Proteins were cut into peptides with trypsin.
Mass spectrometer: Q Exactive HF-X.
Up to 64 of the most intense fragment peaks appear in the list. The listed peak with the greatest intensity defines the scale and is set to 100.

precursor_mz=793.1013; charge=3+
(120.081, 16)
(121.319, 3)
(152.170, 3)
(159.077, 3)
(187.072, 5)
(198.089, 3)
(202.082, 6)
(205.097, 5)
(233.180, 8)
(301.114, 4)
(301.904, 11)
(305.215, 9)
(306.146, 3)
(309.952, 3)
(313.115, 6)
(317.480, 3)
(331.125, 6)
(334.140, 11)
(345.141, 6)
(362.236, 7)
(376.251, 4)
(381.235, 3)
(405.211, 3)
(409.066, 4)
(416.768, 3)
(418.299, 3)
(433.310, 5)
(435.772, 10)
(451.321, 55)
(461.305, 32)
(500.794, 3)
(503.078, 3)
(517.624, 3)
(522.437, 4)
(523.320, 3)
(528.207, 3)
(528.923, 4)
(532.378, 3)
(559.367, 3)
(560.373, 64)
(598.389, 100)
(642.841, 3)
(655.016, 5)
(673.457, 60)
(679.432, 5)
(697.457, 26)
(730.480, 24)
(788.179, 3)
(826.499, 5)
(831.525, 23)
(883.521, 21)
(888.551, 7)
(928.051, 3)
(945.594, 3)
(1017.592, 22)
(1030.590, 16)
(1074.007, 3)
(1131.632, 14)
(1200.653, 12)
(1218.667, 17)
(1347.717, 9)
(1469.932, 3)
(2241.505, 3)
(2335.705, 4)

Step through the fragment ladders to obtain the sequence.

The precursor ion at m/z 793.1013 carries charge 3+, so its neutral mass is 2376.282 Da.

In the y series, reading runs from the C-terminus and begins at water plus a proton (19.018):
y1 451.321: +432.303 = K(+304.21)
y2 598.389: +147.068 = F
y3 697.457: +99.068 = V
y4 826.499: +129.042 = E
y5 883.521: +57.022 = G
y6 1030.590: +147.069 = F
From the last y ion to the whole peptide (MH+): 1346.70 = unidentified residues

b-ion series, N-terminus onward, starting at 1.007 (a proton):
b1 362.236: +361.229 = G with the terminal +304.21
b2 461.305: +99.069 = V
b3 560.373: +99.068 = V
b4 673.457: +113.084 = L/I
b5 730.480: +57.023 = G
b6 831.525: +101.045 = T
b7 888.551: +57.026 = G
b8 1017.592: +129.041 = E
b9 1131.632: +114.040 = N
b10 1218.667: +87.035 = S
b11 1347.717: +129.050 = E

The matching sequence is (+304.21)-GVVIGTGENSEFGEVFK(+304.21), which has a calculated mass of 2376.282 Da. Caveat: nothing in these steps tells L from I.

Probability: 99%
Peak assignments:
  120.081 imm. F
  159.077 int. GT
  187.072 int. GE
  202.082 int. NS
  205.097 int. FG
  301.114 int. GEN
  305.215 tag ion
  313.115 int. ENS-H2O
  331.125 int. ENS
  334.140 int. EFG
  345.141 int. GTGE
  362.236 b_1+
  433.310 a_2+
  451.321 y_1+
  461.305 b_2+
  532.378 a_3+
  560.373 b_3+
  598.389 y_2+
  673.457 b_4+
  697.457 y_3+
  730.480 b_5+
  826.499 y_4+
  831.525 b_6+
  883.521 y_5+
  888.551 b_7+
  1017.592 b_8+
  1030.590 y_6+
  1131.632 b_9+
  1200.653 b_10-H2O+
  1218.667 b_10+
  1347.717 b_11+